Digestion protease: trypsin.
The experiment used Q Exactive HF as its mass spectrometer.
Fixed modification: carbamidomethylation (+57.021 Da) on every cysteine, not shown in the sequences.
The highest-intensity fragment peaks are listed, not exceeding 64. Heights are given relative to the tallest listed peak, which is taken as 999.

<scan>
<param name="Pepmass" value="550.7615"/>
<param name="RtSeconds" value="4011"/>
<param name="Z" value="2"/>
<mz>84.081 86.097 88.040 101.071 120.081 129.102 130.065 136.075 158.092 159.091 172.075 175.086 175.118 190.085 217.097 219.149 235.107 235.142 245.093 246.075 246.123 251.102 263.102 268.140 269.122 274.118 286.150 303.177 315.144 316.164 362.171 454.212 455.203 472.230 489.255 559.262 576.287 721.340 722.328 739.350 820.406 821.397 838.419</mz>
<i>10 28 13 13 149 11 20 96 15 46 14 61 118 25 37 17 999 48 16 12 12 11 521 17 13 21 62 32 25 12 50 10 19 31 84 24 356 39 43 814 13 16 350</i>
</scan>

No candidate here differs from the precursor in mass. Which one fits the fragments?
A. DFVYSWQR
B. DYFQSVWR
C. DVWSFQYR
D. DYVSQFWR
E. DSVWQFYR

Option: A; peptide: DFVYSWQR. How many b and y ions does each candidate match? 8 for A, 1 for B, 1 for C, 1 for D and 1 for E.

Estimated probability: 0.99
Ions assigned: 175.118 y1 +R, 303.177 y2 +Q, 489.255 y3 +W, 576.287 y4 +S, 739.350 y5 +Y, 838.419 y6 +V, 263.102 b2 +DF, 362.171 b3 +V, 158.092 y1-NH3, 286.150 y2-NH3, 472.230 y3-NH3, 559.262 y4-NH3, 721.340 y5-H2O, 722.328 y5-NH3, 820.406 y6-H2O, 821.397 y6-NH3, 245.093 b2-H2O, 88.040 a1, 235.107 a2, 246.123 int. SW-CO, 251.102 int. YS, 274.118 int. SW, 315.144 int. WQ, 101.071 immonium Q, 120.081 immonium F, 136.075 immonium Y, 159.091 immonium W